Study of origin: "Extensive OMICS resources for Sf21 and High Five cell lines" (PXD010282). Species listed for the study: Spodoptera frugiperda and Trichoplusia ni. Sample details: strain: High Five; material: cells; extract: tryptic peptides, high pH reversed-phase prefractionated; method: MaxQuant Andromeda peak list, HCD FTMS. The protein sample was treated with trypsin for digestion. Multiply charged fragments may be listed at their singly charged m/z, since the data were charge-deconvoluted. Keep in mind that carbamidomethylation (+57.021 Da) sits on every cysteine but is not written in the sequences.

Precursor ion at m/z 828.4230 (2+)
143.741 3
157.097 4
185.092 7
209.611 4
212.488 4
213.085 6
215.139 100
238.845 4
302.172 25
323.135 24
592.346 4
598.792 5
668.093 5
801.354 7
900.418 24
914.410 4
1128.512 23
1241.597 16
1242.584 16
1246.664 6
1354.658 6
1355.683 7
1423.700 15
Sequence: LSDANYHVNNLLSPV, 0.90
Modifications: none
Monoisotopic mass: 1654.8315 Da
Error: -0.0 ppm
Matched intensity: 71%
Cleavages seen: 6 of 14
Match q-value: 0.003
Precursor neutral mass: 1654.831 Da
Stretches of unproven order: L1-H7, P14-V15
Annotated peaks: int(SP-CO) 157.097, int(SP) 185.092, y2 215.139, y3 302.172, b7 801.354, b8 900.418, b10 1128.512, b11 1241.597, b12 1354.658, b13-H2O 1423.700